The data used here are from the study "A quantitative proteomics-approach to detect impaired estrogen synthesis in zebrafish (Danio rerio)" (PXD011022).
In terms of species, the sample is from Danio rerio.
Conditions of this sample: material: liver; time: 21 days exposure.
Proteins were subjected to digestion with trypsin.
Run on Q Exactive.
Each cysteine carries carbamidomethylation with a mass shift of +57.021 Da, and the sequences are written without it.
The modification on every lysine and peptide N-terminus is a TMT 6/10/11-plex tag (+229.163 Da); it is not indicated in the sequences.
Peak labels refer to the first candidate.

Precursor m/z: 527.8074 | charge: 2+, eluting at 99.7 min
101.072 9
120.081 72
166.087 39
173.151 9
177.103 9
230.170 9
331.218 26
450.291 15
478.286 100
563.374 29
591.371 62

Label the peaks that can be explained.
478.286  b2
120.081  F immonium
591.371  b3
166.087  y1
563.374  a3
331.218  b1
450.291  a2
230.170  tag ion
101.072  Q immonium

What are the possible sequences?
TFIIQGF
Conf.: highly likely, 95%
Alternative assignments: n/a